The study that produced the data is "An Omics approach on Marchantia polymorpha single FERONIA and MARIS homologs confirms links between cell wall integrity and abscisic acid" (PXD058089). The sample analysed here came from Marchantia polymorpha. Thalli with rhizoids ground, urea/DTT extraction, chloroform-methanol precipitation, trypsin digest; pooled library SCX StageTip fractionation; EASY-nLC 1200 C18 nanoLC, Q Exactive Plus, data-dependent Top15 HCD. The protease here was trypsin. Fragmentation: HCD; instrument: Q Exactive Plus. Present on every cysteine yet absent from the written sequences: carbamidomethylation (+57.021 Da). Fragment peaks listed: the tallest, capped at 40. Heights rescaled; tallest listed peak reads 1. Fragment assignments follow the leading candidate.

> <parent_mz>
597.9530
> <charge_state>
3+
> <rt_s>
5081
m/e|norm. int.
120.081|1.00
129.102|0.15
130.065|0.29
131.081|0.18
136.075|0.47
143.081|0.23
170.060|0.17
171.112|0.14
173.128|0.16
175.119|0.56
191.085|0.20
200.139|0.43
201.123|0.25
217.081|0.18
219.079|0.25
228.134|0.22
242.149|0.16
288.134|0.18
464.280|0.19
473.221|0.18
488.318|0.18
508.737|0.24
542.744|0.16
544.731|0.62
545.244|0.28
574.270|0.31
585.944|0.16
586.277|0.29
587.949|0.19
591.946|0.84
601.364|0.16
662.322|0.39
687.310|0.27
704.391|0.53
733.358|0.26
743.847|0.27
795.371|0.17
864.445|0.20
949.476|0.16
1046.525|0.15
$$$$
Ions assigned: 175.119 -> y1 +R, 488.318 -> y4 +SLL, 704.391 -> y6 +SE, 687.310 -> y12++, 743.847 -> y13++ +L, 574.270 -> y15+++ +SF, 288.134 -> b3-H2O, 131.081 -> a2, 591.946 -> prec-H2O+++, 120.081 -> imm F
Interpretation: ASFLSSTQLDSESLLR and a calcium ion in place of two protons (+37.947 Da), position not fixed by the fragments
Assignment confidence: 40%
Other contenders: none
Precursor neutral mass: 1790.837 Da